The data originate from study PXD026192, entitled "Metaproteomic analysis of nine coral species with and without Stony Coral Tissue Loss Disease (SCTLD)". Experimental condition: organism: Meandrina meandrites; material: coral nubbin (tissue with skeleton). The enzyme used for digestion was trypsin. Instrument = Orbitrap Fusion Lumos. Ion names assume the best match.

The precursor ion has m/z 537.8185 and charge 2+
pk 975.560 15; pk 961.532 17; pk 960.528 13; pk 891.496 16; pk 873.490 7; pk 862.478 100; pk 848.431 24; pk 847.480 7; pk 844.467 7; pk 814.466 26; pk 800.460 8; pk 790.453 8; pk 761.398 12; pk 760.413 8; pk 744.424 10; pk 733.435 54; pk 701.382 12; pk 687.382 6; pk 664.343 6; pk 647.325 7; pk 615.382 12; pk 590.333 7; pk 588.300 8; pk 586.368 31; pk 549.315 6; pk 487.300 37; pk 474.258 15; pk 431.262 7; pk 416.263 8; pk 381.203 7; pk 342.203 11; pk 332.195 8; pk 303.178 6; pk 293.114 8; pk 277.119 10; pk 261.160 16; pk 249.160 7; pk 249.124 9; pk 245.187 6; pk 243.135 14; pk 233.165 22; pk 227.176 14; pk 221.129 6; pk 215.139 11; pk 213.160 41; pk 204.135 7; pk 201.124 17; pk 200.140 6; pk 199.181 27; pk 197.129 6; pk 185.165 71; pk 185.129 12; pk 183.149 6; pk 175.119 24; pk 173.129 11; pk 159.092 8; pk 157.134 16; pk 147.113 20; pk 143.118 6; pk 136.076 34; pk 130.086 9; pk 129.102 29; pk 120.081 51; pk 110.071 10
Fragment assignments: immonium F at 120.08, internal AI-CO at 157.13, y1+ at 175.12, internal AI at 185.13, a2+ at 185.17, b2+ at 213.16, internal LE-CO at 215.14, internal LE at 243.14, internal EF-CO at 249.12, internal EF at 277.12, y2+ at 303.18, b3+ at 342.20, y3+ at 416.26, y4+ at 487.30, y5+ at 586.37, y6+ at 733.44, y7-H2O+ at 844.47, y7+ at 862.48, y8+ at 975.56
Sequences that fit:
* VLEFVAIQR (confidence 0.99)
Monoisotopic mass: 1073.6233 Da
Precursor error: -0.8 ppm
Matched intensity: 50%
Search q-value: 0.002
Observed mass: 1073.622 Da